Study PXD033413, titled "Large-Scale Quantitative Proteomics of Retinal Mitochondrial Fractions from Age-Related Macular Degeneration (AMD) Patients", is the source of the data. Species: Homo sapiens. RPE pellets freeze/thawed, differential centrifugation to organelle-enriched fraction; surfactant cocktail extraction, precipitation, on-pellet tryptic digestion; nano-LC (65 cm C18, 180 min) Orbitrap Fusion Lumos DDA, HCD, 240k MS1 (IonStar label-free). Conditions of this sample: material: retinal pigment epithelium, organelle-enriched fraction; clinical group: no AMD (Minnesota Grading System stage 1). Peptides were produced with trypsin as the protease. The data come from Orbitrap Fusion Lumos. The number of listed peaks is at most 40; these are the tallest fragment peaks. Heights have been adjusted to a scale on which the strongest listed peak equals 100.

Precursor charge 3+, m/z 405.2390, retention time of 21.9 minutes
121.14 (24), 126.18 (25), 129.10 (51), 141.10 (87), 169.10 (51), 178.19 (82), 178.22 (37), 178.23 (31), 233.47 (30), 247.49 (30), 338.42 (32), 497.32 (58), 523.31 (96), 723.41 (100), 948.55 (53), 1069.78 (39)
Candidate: PAPPKPEPRPK, probability 0.80 or PAPPKPEPKPR, probability 0.10
Precursor neutral mass: 1212.695 Da
Fragment annotation for the first candidate: 497.32 y4, 723.41 y6 +PE, 523.31 y9 2+ +PPK, 169.10 b2 +PA, 129.10 y1-H2O, 141.10 a2